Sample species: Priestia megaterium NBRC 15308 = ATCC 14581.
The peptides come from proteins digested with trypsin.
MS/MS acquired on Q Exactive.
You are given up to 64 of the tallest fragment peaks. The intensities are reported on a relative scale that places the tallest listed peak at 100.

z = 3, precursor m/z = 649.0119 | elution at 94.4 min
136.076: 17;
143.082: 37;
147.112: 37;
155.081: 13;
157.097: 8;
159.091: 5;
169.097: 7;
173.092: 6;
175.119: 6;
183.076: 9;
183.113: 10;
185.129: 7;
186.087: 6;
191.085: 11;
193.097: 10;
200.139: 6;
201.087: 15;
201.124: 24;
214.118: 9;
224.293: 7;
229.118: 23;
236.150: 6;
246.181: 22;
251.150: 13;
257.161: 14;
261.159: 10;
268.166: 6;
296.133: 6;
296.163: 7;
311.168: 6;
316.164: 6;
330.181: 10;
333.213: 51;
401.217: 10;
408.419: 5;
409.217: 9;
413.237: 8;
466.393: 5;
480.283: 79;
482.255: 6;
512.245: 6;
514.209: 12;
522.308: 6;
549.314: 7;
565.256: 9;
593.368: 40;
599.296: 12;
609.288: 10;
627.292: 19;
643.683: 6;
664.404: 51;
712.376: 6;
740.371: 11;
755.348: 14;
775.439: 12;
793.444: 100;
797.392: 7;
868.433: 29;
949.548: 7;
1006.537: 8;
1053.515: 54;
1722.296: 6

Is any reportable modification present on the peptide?
No, nothing to report.

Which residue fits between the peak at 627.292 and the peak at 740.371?
Difference 113.079, in line with leucine or isoleucine (L/I) (residue mass 113.084).

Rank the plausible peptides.
1) SMTGHLLGAAGGVEAIFSVK 99%

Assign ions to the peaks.
y1: 147.11
y2: 246.18
y3: 333.21
y4: 480.28
y5: 593.37
y6: 664.40
y7: 793.44
y9: 949.55
b5: 514.21
b6: 627.29
b7: 740.37
b8: 797.39
b9: 868.43
b12: 1053.52
y7-18: 775.44
b6-18: 609.29
a2: 191.09
a6: 599.30
a7: 712.38
int(AA): 143.08
int(GV): 157.10
int(EA-28): 173.09
int(EA-18): 183.08
int(AI): 185.13
int(AGG): 186.09
int(EA): 201.09
int(VE-28): 201.12
int(GGV): 214.12
int(VE): 229.12
int(HL): 251.15
int(IF): 261.16
int(TGH): 296.13
int(TGHL): 409.22
int(VEAI): 413.24

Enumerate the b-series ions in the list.
b5, b6, b7, b8, b9 and b12.

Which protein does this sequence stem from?
3-oxoacyl-[acyl-carrier-protein] synthase 2 (fabF, A0A0B6AMI2), residues 336 to 355.

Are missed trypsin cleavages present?
No.